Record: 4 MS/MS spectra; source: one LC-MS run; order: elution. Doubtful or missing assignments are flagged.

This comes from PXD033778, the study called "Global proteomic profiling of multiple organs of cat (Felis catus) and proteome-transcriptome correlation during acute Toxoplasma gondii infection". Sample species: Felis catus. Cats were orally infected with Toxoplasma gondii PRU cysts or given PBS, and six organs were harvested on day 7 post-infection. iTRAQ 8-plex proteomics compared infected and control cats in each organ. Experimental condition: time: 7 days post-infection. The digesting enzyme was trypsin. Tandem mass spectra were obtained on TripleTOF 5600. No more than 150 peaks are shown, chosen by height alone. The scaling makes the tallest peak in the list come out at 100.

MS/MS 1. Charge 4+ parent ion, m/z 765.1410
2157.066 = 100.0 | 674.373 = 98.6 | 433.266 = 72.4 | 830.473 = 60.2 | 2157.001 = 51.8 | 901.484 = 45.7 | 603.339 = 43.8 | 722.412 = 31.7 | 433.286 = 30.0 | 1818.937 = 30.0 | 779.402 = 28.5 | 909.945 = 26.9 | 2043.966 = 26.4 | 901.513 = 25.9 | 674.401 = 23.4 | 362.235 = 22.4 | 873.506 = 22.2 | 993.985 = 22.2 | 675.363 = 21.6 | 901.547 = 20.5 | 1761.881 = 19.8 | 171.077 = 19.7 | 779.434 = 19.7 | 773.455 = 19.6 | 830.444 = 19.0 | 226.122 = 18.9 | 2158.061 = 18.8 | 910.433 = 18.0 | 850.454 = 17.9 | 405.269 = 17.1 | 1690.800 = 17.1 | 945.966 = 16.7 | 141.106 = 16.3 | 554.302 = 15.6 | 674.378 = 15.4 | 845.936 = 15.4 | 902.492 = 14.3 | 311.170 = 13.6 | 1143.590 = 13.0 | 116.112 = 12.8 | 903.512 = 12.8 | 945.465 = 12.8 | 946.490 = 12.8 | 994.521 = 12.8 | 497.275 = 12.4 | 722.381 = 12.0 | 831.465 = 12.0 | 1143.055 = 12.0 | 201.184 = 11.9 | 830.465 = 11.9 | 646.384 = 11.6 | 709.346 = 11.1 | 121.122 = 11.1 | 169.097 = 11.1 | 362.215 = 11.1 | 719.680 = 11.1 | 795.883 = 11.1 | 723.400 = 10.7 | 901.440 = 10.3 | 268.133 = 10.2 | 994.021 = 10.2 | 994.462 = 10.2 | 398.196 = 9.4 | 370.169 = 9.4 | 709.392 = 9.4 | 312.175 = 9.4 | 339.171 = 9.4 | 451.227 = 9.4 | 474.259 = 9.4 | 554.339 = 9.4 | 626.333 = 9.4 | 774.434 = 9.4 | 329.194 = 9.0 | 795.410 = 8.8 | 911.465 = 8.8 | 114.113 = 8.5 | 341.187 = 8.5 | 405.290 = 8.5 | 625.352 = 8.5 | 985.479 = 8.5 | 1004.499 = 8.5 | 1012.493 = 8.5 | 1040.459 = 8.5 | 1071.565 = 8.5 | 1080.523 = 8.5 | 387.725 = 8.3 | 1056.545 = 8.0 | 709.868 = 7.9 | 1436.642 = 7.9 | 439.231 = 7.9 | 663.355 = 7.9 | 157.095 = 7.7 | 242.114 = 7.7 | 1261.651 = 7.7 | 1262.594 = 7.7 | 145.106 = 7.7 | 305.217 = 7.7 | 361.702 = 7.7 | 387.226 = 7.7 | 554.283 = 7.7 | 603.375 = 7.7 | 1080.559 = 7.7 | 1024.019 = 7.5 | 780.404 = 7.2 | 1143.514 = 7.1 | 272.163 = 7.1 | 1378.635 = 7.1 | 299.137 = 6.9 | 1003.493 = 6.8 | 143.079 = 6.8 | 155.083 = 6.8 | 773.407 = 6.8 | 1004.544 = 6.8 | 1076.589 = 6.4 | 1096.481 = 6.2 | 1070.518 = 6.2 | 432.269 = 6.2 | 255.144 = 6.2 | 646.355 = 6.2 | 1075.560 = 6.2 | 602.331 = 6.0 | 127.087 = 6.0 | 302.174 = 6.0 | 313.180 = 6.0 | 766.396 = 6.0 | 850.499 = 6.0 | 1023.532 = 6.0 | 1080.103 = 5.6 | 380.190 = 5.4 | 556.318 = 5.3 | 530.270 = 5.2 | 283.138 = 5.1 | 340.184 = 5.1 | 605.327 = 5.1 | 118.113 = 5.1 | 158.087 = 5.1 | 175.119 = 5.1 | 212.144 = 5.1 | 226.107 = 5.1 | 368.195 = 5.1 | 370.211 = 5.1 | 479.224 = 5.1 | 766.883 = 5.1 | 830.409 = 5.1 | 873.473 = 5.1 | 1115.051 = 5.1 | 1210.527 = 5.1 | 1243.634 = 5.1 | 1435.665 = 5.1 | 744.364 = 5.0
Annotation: no assignments
Candidate: unidentified

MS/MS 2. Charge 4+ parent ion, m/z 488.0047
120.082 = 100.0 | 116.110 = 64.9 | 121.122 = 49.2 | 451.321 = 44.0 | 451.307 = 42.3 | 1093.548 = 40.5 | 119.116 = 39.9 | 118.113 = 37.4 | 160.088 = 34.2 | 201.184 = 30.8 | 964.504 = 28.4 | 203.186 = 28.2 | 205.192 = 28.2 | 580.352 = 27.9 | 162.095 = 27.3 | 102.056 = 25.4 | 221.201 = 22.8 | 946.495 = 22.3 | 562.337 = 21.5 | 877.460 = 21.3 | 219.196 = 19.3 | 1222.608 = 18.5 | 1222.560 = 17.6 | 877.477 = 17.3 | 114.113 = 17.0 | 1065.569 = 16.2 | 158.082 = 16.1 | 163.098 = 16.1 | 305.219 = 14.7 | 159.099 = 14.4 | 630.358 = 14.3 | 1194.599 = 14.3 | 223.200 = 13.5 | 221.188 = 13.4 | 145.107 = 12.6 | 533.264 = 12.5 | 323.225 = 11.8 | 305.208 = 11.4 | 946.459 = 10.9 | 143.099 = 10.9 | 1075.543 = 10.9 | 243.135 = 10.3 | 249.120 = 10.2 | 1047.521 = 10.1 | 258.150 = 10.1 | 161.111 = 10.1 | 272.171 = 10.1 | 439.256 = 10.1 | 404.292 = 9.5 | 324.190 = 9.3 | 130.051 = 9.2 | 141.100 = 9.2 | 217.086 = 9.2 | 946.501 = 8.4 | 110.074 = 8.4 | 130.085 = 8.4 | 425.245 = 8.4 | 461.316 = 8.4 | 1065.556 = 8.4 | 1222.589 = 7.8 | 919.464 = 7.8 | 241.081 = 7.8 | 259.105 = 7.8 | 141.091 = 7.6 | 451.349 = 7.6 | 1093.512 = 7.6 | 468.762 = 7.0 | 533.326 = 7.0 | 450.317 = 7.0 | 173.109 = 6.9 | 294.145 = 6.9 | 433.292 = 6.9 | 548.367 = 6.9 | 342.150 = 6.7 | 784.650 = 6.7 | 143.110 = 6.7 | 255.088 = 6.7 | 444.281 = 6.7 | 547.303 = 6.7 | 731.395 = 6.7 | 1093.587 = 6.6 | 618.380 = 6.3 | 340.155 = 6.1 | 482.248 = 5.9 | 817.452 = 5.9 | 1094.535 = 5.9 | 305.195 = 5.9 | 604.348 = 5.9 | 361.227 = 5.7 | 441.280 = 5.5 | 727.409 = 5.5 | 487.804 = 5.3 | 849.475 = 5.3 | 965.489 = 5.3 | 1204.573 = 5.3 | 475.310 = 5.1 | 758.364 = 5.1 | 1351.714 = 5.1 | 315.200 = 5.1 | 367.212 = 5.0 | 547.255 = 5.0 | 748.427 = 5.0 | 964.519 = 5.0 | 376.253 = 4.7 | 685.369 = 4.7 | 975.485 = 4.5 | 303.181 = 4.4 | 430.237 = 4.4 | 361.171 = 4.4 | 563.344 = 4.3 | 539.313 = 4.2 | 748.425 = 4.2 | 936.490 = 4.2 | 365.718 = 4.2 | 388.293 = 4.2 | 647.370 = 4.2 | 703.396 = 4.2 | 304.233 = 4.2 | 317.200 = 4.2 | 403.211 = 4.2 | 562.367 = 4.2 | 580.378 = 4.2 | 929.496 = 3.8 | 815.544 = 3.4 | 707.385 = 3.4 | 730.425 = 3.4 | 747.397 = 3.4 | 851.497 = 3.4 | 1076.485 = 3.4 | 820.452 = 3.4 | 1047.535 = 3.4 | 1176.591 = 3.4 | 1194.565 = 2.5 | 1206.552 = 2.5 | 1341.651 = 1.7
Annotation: 451.321 y(1), 461.316 b(1), 324.190 b(3)²⁺, 748.427 b(4), 877.477 b(5), 964.504 b(6), 1093.548 b(7), 1222.589 b(8), 630.358 b(3)-NH3, 730.425 b(4)-H2O, 731.395 b(4)-NH3, 430.237 b(5)-H2O²⁺, 946.495 b(6)-H2O, 1075.543 b(7)-H2O, 1204.573 b(8)-H2O, 849.475 a(5), 1065.556 a(7), 1194.599 a(8), 102.056 E immonium, 114.113 tag reporter, 116.110 tag reporter, 118.113 tag reporter, 119.116 tag reporter, 121.122 tag reporter
Candidate: (+304.21)-RGETESEEFEK(+304.21), 95%
Matched intensity: 30% | Order not fixed by the main ion series: G2-E3, F9-E10

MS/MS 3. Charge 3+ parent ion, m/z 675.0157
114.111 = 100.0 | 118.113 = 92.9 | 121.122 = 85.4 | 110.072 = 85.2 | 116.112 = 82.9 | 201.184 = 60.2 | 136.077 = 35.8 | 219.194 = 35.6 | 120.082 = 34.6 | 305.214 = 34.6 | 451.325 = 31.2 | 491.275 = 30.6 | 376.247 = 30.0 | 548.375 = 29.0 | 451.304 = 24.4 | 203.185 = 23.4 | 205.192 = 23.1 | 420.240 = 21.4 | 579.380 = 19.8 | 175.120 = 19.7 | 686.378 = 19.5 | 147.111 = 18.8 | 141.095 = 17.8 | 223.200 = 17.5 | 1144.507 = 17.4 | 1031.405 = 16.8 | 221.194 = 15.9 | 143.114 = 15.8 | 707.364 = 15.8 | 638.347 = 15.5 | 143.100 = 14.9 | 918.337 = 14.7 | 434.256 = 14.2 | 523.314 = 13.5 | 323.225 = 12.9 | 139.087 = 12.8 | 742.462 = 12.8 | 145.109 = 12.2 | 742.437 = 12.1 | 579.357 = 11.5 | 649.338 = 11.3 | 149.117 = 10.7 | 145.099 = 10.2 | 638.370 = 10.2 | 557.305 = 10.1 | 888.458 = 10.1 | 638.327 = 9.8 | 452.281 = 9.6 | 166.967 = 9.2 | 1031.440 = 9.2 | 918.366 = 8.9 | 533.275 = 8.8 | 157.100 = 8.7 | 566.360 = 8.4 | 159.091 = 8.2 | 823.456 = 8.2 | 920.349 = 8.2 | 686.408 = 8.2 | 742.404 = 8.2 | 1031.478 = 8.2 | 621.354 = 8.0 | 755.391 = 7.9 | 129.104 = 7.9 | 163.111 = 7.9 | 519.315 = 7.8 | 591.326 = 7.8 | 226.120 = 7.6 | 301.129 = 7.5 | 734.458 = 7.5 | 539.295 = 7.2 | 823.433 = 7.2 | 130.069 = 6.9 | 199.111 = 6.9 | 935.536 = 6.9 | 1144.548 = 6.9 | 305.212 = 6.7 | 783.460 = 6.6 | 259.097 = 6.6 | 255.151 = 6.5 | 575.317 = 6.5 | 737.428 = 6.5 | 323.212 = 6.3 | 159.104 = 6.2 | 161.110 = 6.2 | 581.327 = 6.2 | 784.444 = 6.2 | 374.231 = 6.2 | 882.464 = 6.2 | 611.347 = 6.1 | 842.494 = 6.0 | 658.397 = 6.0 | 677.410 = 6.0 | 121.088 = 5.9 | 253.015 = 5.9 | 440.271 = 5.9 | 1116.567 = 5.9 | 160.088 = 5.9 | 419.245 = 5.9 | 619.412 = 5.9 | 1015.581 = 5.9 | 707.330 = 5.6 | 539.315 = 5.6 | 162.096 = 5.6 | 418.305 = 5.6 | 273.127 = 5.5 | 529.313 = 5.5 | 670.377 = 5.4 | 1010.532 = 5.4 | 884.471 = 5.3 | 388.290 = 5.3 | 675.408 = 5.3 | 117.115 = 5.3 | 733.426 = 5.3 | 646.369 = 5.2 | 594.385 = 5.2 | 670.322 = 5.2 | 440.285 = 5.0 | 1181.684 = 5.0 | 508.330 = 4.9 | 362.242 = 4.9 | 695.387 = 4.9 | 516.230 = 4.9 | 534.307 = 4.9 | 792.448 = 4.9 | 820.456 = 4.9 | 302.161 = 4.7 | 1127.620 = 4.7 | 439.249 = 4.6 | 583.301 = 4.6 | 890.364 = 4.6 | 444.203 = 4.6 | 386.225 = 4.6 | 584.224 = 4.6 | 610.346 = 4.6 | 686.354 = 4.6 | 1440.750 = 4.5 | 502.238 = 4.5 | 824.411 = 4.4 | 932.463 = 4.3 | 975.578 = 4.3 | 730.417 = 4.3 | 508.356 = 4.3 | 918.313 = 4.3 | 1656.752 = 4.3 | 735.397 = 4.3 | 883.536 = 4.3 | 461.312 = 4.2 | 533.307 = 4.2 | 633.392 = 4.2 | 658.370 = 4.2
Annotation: no assignments
Candidate: no peptide assigned

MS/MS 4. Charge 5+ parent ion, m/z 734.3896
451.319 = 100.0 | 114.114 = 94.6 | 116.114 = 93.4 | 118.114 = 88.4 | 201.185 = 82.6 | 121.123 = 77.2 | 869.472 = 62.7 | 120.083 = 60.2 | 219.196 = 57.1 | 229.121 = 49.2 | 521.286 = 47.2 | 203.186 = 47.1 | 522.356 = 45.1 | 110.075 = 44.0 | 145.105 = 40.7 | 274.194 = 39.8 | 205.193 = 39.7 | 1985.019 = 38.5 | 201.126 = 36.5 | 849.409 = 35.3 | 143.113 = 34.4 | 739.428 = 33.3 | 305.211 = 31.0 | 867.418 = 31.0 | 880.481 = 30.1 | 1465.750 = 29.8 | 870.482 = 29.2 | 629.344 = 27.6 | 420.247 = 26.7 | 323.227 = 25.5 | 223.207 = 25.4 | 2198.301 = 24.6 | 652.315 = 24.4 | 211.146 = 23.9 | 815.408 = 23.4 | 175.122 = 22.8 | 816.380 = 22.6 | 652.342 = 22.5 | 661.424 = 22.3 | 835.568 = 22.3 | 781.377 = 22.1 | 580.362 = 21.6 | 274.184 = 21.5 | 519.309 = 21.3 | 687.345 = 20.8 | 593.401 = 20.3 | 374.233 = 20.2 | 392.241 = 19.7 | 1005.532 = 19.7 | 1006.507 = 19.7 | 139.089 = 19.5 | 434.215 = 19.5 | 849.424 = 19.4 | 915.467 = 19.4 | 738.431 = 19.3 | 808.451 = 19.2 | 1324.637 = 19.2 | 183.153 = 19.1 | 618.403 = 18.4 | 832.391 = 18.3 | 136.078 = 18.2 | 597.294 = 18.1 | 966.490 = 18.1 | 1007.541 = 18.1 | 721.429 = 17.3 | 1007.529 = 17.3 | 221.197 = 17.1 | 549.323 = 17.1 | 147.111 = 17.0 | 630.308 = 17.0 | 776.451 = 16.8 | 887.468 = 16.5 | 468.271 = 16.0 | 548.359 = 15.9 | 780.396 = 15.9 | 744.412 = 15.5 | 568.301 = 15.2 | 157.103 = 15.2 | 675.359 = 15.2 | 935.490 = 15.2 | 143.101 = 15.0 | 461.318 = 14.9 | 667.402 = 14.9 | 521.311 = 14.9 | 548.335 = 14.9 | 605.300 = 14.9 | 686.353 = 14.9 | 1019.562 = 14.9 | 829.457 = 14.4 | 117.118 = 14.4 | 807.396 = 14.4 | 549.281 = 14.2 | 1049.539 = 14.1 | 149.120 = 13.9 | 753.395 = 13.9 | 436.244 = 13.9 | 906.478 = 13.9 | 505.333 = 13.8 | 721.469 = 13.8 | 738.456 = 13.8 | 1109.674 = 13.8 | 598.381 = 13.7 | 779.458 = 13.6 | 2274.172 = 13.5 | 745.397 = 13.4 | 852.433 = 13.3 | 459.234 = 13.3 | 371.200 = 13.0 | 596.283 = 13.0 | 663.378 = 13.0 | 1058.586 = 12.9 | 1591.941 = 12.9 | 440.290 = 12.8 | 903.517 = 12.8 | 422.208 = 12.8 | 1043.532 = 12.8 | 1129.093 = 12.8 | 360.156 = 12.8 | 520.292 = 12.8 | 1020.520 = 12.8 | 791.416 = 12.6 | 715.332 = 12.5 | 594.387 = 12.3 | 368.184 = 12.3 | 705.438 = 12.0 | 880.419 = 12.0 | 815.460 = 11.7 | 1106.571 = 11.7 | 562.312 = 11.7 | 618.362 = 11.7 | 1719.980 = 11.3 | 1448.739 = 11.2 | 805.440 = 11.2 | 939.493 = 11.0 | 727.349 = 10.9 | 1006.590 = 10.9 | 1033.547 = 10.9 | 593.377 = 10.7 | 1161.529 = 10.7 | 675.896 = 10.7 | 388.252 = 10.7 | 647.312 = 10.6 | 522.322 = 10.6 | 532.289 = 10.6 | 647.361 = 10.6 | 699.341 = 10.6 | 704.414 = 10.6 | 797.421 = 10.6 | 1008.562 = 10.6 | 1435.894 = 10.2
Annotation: no assignments
Candidate: none found